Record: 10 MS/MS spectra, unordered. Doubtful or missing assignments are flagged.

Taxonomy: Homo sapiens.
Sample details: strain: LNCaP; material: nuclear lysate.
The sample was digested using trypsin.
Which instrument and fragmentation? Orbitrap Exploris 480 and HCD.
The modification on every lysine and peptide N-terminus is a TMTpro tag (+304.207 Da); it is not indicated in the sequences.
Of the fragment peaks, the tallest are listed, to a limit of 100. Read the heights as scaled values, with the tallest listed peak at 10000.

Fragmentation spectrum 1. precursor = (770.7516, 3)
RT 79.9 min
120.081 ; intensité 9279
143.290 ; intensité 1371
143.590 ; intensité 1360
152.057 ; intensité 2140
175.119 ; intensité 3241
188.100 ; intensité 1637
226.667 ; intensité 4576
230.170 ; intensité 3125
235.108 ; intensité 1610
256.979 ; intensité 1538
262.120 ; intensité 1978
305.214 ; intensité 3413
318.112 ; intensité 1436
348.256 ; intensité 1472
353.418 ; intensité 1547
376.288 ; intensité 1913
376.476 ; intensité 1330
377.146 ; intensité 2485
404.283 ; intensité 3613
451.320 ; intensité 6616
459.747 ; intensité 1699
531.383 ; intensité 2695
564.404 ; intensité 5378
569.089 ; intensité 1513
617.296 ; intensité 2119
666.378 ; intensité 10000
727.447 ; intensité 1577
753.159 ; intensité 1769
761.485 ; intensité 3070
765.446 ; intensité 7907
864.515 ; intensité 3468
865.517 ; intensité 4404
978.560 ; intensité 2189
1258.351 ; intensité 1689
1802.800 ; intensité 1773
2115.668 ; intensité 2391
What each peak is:
m/z 120.081: immonium F
m/z 262.120: int(NF)
m/z 305.214: whole tag
m/z 376.288: a1
m/z 377.146: int(NFD)
m/z 404.283: b1
m/z 451.320: y1
m/z 564.404: y2
m/z 666.378: b3
m/z 765.446: b4
m/z 864.515: b5
m/z 865.517: b5 isotope
m/z 978.560: b6
Interpretation: VFDVVNFDM[Oxidation]INMLK isolated at M+1, probability 45%; VFDVVNFDMINM[Oxidation]LK isolated at M+1, probability 40%; VFDVVNFDM[Oxidation]IN[Deamidated]MLK, probability 15%

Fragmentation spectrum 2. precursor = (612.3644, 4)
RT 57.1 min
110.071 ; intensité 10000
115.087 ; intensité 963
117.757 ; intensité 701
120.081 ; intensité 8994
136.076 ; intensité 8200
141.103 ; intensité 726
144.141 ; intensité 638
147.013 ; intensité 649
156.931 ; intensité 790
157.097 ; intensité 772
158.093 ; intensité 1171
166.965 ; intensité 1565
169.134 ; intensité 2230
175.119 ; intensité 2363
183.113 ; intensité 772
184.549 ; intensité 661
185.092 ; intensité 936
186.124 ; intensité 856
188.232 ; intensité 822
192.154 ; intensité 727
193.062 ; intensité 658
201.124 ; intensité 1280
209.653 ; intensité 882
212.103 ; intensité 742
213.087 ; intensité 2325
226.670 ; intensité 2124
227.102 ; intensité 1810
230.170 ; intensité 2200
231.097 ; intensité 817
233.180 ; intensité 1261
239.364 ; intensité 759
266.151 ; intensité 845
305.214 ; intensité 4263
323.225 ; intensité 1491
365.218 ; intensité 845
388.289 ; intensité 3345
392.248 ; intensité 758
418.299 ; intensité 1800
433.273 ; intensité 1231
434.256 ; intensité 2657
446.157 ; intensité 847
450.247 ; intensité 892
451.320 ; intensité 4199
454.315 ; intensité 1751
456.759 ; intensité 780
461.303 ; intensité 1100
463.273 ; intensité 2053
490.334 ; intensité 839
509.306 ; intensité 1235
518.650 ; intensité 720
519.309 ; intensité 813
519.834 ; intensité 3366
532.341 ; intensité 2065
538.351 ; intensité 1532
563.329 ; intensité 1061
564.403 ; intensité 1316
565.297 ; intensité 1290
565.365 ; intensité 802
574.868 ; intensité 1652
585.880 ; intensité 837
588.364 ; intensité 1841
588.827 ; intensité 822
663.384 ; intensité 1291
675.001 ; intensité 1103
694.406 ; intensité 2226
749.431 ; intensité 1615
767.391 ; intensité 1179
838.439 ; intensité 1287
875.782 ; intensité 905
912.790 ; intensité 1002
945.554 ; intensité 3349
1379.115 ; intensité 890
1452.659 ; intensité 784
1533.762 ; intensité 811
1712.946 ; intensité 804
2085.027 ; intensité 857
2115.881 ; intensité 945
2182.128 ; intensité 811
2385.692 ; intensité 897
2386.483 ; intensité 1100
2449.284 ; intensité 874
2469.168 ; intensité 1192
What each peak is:
m/z 110.071: immonium H
m/z 120.081: immonium F
m/z 158.093: y1-NH3
m/z 175.119: y1
m/z 305.214: whole tag
m/z 418.299: b1
m/z 450.247: y4
m/z 454.315: b3²⁺
m/z 463.273: b7³⁺
m/z 519.834: b4²⁺
m/z 563.329: y5
m/z 588.364: b5²⁺
m/z 694.406: b7²⁺
m/z 749.431: y7
m/z 945.554: y9
Interpretation: IGKMHPDIPVSVIFGAR isolated at M+1, probability 99%
Monoisotopic mass: 2444.4223 Da

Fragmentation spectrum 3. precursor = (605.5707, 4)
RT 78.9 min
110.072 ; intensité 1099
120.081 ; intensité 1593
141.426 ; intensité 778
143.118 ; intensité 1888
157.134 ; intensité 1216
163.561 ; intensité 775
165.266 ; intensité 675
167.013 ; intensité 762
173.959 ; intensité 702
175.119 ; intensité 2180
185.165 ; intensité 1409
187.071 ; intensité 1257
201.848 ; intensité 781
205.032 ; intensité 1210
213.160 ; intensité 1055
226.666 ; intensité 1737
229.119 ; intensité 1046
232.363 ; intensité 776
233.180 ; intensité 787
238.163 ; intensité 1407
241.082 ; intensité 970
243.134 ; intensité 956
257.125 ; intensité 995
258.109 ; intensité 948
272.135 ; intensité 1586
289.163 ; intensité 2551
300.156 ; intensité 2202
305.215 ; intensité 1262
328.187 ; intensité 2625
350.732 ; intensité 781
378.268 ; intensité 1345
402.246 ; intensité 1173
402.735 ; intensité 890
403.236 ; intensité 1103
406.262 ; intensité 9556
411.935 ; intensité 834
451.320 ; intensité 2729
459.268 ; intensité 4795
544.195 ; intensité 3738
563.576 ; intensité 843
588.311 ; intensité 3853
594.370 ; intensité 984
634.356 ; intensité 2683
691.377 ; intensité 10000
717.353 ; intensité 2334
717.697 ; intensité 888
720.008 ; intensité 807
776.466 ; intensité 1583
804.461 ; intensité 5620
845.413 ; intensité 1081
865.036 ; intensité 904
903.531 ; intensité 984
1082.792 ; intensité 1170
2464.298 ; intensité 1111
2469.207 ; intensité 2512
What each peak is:
m/z 175.119: y1
m/z 185.165: int(IV-CO)
m/z 187.071: int(DA)
m/z 213.160: int(IV)
m/z 229.119: int(LD)
m/z 243.134: int(LE)
m/z 257.125: int(QQ)
m/z 258.109: int(EQ)
m/z 272.135: y2-NH3
m/z 289.163: y2
m/z 300.156: int(LDA)
m/z 305.215: whole tag
m/z 328.187: int(VLD)
m/z 378.268: a1
m/z 402.246: y3
m/z 406.262: b1
m/z 459.268: y4
m/z 588.311: y5
m/z 634.356: b3
m/z 691.377: b4
m/z 717.353: y6
m/z 776.466: a5
m/z 804.461: b5
m/z 845.413: y7
m/z 903.531: b6
Interpretation: TPMGIVLDALEQQEEGINR isolated at M+2, probability 95%
Monoisotopic mass: 2416.2593 Da

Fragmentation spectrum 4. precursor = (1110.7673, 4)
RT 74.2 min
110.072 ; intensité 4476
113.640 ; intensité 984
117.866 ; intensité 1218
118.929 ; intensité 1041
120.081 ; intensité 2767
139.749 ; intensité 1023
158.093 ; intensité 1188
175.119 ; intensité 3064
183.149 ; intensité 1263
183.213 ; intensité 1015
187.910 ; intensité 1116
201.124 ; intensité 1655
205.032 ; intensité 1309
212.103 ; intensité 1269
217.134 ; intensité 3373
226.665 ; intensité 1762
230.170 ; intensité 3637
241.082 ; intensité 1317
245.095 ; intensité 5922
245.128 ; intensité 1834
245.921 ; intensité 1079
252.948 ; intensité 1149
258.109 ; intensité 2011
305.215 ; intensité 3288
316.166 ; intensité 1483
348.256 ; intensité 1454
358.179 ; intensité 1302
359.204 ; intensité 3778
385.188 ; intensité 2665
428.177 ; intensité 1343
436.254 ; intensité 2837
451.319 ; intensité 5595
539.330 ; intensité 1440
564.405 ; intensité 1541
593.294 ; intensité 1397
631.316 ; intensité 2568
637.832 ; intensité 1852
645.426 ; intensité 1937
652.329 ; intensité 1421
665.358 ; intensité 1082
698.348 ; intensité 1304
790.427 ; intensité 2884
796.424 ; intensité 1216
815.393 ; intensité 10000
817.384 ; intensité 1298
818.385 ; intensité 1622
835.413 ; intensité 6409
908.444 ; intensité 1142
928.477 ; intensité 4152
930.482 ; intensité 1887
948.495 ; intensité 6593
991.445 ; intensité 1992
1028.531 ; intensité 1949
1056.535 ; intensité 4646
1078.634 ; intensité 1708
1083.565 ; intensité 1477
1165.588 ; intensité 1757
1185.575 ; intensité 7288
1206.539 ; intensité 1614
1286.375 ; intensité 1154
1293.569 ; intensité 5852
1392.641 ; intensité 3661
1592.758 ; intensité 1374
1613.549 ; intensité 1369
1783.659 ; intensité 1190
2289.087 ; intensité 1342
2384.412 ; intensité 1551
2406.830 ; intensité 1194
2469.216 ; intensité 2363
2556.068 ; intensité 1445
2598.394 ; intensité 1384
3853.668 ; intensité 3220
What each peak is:
m/z 120.081: immonium F
m/z 158.093: y1-NH3
m/z 175.119: y1
m/z 245.128: y2-NH3
m/z 305.215: whole tag
m/z 316.166: y6²⁺
m/z 358.179: int(PM[Oxidation]L)
m/z 359.204: y3
m/z 436.254: b1
m/z 631.316: y6
m/z 815.393: b4
m/z 817.384: y8
m/z 928.477: b5
m/z 991.445: y10
m/z 1056.535: b6
m/z 1185.575: b7
m/z 1206.539: y12
m/z 1293.569: y13
m/z 1392.641: y14
m/z 1592.758: y16
Interpretation: MYTDIQEPM[Oxidation]LSAAQEQFGGN[Deamidated]PFASLVSNTSSGEGSQPSR, probability 35%; MYTDIQEPM[Oxidation]LSAAQEQFGGNPFASLVSNTSSGEGSQPSR isolated at M+1, probability 35%; MYTDIQEPM[Oxidation]LSAAQEQ[Deamidated]FGGNPFASLVSNTSSGEGSQPSR, probability 10%; MYTDIQEPM[Oxidation]LSAAQ[Deamidated]EQFGGNPFASLVSNTSSGEGSQPSR, probability 10%

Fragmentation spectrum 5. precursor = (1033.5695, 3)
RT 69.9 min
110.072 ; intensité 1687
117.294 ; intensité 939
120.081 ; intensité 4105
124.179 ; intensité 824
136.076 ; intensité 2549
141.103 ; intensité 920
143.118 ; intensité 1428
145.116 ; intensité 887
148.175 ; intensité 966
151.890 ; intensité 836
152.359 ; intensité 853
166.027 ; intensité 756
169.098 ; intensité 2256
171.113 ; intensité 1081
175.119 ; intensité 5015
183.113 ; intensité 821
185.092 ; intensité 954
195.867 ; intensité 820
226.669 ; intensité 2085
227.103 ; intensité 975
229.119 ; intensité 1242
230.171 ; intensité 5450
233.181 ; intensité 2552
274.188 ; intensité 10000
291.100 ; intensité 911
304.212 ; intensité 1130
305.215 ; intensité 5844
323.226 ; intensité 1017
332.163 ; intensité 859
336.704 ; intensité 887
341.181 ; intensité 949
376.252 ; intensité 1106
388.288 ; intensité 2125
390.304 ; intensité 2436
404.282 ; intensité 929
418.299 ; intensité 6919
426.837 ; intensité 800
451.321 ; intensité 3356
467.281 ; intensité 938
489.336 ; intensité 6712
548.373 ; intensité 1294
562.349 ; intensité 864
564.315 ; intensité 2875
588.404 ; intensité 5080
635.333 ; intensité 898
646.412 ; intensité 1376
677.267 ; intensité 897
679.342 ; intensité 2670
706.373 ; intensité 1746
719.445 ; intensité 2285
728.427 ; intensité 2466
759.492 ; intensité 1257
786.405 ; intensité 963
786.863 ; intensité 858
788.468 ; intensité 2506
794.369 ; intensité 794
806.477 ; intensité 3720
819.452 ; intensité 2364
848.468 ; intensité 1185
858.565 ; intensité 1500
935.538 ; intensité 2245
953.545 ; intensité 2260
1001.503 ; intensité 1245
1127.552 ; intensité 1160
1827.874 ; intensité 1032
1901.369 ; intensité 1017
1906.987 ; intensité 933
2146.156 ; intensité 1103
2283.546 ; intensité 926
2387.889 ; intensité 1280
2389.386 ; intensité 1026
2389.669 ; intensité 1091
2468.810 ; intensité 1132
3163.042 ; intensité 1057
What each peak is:
m/z 120.081: immonium F
m/z 175.119: y1
m/z 274.188: y2
m/z 305.215: whole tag
m/z 332.163: int(SFP)
m/z 390.304: a1
m/z 418.299: b1
m/z 489.336: b2
m/z 588.404: b3
m/z 719.445: b4
m/z 788.468: b5-H2O
m/z 806.477: b5
m/z 935.538: b6-H2O
m/z 953.545: b6
Interpretation: IAVMSFPAEGVESALKNNIEDVR isolated at M+1, probability 80%

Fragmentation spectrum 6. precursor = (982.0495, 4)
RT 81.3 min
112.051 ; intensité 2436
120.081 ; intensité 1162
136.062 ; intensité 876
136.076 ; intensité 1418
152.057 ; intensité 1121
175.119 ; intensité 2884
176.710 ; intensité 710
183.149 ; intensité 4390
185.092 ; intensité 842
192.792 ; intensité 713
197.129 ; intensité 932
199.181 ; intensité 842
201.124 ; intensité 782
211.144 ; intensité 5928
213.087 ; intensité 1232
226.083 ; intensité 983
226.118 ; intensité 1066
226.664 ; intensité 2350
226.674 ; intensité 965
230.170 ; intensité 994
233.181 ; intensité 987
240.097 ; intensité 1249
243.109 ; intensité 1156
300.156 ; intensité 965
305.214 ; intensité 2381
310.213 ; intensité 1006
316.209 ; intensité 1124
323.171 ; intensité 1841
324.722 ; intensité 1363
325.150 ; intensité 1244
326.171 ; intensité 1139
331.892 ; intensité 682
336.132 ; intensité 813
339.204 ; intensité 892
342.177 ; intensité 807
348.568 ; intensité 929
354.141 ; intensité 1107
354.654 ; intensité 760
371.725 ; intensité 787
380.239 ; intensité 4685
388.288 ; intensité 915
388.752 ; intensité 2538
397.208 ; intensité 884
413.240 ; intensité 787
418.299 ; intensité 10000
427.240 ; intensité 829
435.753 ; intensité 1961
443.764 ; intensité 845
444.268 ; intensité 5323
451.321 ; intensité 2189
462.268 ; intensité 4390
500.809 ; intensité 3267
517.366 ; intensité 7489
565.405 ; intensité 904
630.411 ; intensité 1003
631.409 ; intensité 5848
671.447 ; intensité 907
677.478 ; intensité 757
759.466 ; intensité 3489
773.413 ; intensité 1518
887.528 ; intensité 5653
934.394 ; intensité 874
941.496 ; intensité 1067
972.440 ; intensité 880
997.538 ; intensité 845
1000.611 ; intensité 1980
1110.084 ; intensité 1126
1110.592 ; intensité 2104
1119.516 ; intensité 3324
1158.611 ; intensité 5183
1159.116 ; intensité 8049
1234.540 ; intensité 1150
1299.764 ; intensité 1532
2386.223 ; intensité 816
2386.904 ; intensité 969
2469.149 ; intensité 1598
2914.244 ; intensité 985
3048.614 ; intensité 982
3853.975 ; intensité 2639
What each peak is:
m/z 120.081: immonium F
m/z 136.076: immonium Y
m/z 175.119: y1
m/z 300.156: int(LAD)
m/z 305.214: whole tag
m/z 310.213: int(PLV)
m/z 323.171: int(PPQ)
m/z 326.171: int(DPL)
m/z 339.204: int(PQL)
m/z 342.177: int(VNQ)
m/z 397.208: int(LADP)
m/z 413.240: int(LLAD)
m/z 418.299: b1
m/z 462.268: y4
m/z 517.366: b2
m/z 631.409: b3
m/z 759.466: b4
m/z 887.528: b5
m/z 972.440: y8
m/z 997.538: y14²⁺
m/z 1000.611: b6
m/z 1110.084: y16²⁺
m/z 1110.592: y16²⁺ isotope
m/z 1119.516: y9
m/z 1158.611: y17²⁺
m/z 1159.116: y17²⁺ isotope
m/z 1234.540: y10
m/z 1299.764: b9
Interpretation: LVNQQLLADPLVPPQLTIKDFYMTDSISR isolated at M+1, probability 95%
Monoisotopic mass: 3923.1727 Da

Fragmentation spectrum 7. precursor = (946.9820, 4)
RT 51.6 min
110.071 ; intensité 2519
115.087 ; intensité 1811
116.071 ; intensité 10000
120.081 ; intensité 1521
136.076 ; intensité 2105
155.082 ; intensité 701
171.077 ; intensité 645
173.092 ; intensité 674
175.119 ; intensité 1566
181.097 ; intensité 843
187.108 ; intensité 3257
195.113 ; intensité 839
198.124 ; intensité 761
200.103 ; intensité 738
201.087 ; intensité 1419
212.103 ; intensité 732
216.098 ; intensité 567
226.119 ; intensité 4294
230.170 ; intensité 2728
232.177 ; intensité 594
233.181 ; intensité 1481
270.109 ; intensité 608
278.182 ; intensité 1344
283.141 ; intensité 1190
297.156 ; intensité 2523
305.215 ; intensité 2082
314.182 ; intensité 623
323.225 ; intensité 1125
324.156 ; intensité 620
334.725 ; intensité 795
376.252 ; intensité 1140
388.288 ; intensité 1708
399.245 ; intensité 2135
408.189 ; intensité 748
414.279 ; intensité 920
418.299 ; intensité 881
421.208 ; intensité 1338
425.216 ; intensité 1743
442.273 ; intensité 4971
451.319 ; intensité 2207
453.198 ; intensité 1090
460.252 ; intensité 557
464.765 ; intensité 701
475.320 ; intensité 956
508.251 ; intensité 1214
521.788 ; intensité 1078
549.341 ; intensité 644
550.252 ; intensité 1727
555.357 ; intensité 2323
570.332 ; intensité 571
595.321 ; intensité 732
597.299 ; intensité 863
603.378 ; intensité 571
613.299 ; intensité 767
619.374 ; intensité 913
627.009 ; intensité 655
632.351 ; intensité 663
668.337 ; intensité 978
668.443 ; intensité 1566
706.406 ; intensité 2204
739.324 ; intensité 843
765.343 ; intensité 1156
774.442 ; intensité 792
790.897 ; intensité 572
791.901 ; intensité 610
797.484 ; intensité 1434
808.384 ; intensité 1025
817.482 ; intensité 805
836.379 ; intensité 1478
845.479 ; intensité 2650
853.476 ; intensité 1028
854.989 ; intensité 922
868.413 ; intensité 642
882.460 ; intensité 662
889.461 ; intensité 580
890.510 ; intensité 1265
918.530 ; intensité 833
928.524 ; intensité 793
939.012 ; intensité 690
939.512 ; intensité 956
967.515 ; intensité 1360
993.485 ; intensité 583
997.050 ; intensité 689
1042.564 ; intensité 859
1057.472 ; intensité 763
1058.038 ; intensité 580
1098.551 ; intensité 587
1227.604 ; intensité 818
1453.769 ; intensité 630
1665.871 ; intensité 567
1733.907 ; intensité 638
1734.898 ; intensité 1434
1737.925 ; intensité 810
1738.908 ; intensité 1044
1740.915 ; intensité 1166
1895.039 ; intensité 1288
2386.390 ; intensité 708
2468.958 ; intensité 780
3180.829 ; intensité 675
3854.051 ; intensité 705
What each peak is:
m/z 110.071: immonium H
m/z 116.071: y1
m/z 120.081: immonium F
m/z 187.108: y2
m/z 278.182: b2²⁺
m/z 297.156: int(QAP)
m/z 305.215: whole tag
m/z 324.156: int(PPE)
m/z 334.725: b3²⁺
m/z 399.245: b4²⁺
m/z 414.279: a1
m/z 421.208: int(PPPE)
m/z 425.216: int(QAPQ)
m/z 442.273: b1
m/z 453.198: int(PPEE)
m/z 464.765: b5²⁺
m/z 521.788: b6²⁺
m/z 550.252: int(PPPEE)
m/z 555.357: b2
m/z 570.332: b9³⁺
m/z 595.321: b7²⁺
m/z 597.299: int(PQAQTA)
m/z 619.374: int(KAD)
m/z 632.351: b11³⁺
m/z 668.443: b3
m/z 706.406: int(SKAD)
m/z 797.484: b4
m/z 854.989: b9²⁺
m/z 890.510: b10²⁺
m/z 928.524: b5
m/z 939.012: b11-H2O²⁺
m/z 939.512: b11-NH3²⁺
m/z 1042.564: b6
m/z 1734.898: b27²⁺
m/z 1895.039: b11
Interpretation: HILEMNFSKADPPPEESQAPQAQTAAAEAP isolated at M+1, probability 85%
Monoisotopic mass: 3782.9071 Da

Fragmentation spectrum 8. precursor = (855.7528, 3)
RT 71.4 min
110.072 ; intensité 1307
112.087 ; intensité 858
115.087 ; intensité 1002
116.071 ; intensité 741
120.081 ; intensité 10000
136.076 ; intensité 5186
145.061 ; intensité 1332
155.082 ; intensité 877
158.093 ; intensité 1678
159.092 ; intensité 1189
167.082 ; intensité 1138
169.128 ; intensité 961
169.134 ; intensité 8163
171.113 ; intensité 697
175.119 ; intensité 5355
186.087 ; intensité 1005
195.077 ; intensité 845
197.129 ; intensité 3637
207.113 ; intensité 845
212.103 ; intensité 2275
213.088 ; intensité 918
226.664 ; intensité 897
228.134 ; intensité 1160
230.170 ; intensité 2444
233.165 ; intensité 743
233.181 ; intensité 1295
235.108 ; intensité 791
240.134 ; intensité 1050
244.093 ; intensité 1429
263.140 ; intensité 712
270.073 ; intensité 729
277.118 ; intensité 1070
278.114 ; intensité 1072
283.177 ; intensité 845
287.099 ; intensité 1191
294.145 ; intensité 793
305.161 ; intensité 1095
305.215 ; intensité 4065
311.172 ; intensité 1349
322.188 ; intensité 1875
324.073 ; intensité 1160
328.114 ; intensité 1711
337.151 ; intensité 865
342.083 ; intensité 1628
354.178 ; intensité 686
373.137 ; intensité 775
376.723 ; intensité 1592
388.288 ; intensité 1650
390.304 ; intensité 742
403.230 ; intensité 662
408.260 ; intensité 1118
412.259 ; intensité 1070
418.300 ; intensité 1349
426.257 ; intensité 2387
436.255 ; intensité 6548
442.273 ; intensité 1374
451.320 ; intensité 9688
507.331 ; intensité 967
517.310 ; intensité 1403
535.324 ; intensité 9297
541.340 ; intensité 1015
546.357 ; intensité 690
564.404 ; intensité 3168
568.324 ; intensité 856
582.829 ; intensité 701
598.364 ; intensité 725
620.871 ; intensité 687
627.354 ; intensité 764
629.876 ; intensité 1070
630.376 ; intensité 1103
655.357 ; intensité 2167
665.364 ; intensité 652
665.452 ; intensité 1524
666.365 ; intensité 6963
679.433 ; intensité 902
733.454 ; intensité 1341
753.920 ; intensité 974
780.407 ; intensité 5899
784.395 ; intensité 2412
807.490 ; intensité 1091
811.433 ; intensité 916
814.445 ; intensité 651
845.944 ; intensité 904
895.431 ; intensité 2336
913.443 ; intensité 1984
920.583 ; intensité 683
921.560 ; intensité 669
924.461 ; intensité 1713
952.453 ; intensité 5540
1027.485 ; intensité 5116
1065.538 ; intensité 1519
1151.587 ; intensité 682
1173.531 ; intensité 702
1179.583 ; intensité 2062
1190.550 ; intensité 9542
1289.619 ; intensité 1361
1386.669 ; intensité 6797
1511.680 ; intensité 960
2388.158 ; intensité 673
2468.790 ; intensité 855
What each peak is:
m/z 112.087: immonium R-NH3
m/z 120.081: immonium F
m/z 136.076: immonium Y
m/z 158.093: y1-NH3
m/z 169.134: int(PV-CO)
m/z 171.113: int(GL)
m/z 175.119: y1
m/z 197.129: int(PV)
m/z 207.113: int(SF-CO)
m/z 212.103: int(NP)
m/z 228.134: int(LN)
m/z 235.108: int(SF)
m/z 244.093: int(NE)
m/z 263.140: int(VY)
m/z 278.114: int(YN)
m/z 287.099: int(NN[Deamidated]G)
m/z 305.161: y2-NH3
m/z 305.215: whole tag
m/z 311.172: int(NPV)
m/z 322.188: y2
m/z 373.137: int(NEE)
m/z 408.260: a1
m/z 436.255: b1
m/z 507.331: a2
m/z 517.310: b2-H2O
m/z 535.324: b2
m/z 568.324: y4
m/z 655.357: y5
m/z 666.365: b3
m/z 780.407: b4
m/z 784.395: y6
m/z 895.431: b5
m/z 913.443: y7
m/z 924.461: a6
m/z 952.453: b6
m/z 1027.485: y8
m/z 1065.538: b7
m/z 1151.587: a8
m/z 1173.531: y9-NH3
m/z 1179.583: b8
m/z 1190.550: y9
m/z 1289.619: y10
m/z 1386.669: y11
Interpretation: MVMNN[Deamidated]GLNPVYNEESFVFR, probability 98%
Monoisotopic mass: 2564.2364 Da

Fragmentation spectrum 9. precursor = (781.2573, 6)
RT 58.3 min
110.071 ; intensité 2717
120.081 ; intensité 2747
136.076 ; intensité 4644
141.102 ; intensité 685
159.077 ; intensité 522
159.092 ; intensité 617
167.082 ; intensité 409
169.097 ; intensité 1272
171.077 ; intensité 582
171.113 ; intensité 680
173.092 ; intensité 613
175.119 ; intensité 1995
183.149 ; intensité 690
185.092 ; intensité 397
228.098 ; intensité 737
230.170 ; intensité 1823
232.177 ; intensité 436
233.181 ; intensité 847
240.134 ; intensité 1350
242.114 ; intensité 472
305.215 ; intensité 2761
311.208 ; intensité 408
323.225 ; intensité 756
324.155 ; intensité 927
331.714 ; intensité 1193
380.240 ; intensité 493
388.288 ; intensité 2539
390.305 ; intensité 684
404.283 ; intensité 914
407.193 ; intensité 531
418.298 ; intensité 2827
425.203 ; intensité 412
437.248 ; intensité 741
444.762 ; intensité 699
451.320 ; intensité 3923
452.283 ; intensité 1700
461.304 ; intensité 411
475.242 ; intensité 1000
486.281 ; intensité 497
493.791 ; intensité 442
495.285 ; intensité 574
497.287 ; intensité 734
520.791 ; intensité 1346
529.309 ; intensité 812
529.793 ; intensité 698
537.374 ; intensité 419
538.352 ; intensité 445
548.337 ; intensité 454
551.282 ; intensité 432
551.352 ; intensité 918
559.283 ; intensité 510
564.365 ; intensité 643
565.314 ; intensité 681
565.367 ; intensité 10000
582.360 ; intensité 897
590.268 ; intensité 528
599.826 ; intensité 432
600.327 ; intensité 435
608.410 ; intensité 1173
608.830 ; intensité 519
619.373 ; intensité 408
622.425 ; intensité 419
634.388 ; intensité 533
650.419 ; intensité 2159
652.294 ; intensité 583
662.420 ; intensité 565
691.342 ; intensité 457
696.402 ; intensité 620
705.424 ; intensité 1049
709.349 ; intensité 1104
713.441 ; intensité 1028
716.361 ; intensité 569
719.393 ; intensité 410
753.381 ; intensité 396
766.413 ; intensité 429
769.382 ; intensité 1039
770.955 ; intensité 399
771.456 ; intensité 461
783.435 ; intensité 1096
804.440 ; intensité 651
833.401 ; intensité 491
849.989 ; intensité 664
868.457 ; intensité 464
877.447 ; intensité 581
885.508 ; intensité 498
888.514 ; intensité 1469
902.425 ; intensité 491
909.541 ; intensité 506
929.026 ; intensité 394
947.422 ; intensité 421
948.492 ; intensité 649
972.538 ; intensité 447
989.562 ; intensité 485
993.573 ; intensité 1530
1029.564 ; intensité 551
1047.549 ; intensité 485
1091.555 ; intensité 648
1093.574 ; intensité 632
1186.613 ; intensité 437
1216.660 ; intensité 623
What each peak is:
m/z 120.081: immonium F
m/z 240.134: int(APA)
m/z 305.215: whole tag
m/z 324.155: int(PPE)
m/z 390.305: a1
m/z 418.298: b1
m/z 425.203: int(PPET)
m/z 451.320: y1
m/z 497.287: y6²⁺
m/z 537.374: a2
m/z 551.282: int(PPPSTA)
m/z 565.367: b2
m/z 582.360: y2
m/z 619.373: int(ADK)
m/z 662.420: b3
m/z 696.402: y3
m/z 713.441: y7²⁺
m/z 766.413: y4-NH3
m/z 770.955: y8²⁺
m/z 771.456: y8²⁺ isotope
m/z 783.435: y4
m/z 849.989: y10²⁺
m/z 885.508: y11²⁺
m/z 888.514: b5
m/z 929.026: y12²⁺
m/z 972.538: y13²⁺
m/z 989.562: b6
m/z 993.573: y6
m/z 1029.564: y14²⁺
m/z 1216.660: b9-H2O
Interpretation: IFPPETSASVAATPPPSTASAPAAVNSSASADKPLSNMK isolated at M+2, probability 85%
Monoisotopic mass: 4679.4938 Da

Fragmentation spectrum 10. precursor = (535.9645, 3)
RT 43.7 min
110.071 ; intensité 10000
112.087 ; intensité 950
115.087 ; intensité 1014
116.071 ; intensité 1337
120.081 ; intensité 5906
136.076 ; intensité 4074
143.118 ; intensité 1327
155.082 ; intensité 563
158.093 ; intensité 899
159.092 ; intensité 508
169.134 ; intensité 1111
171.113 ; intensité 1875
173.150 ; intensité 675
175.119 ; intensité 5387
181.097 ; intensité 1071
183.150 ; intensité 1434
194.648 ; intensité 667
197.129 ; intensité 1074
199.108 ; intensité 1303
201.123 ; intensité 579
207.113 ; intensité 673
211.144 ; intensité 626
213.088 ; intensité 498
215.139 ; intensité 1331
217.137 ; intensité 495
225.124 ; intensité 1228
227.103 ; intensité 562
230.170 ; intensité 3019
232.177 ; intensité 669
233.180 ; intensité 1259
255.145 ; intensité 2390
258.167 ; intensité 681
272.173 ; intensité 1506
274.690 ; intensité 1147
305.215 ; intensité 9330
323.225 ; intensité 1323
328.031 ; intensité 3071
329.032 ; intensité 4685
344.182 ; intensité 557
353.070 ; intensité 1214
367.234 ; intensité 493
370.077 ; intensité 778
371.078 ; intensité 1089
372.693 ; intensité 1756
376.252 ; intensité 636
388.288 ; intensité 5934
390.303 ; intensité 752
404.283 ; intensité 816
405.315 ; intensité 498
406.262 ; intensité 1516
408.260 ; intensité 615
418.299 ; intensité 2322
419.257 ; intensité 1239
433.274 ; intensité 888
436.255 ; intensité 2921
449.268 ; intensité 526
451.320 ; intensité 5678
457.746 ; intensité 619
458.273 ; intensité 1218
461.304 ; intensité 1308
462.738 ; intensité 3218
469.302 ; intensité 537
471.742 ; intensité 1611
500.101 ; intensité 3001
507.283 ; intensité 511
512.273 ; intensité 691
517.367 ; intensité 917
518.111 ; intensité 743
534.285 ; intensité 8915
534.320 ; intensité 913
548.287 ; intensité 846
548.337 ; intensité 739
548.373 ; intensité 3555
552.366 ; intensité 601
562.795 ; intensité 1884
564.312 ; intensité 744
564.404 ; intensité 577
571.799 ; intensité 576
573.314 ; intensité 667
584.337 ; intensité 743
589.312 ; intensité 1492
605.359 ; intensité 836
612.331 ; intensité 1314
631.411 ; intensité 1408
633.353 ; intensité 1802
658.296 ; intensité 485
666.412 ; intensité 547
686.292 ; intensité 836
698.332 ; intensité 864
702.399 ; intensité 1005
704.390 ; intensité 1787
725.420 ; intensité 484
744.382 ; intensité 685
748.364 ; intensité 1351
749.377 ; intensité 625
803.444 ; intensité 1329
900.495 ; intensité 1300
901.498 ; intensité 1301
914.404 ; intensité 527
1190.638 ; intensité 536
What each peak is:
m/z 112.087: immonium R-NH3
m/z 158.093: y1-NH3
m/z 175.119: y1
m/z 255.145: y2-NH3
m/z 272.173: y2
m/z 305.215: whole tag
m/z 419.257: b1
m/z 458.273: y4
m/z 534.285: b2
m/z 589.312: y5
m/z 605.359: a3
m/z 633.353: b3
m/z 702.399: y6
m/z 704.390: b4
m/z 803.444: y7
m/z 900.495: y8
m/z 901.498: y8 isotope
Interpretation: NDVAPTLMSVPR isolated at M+2, probability 99%
Monoisotopic mass: 1602.8724 Da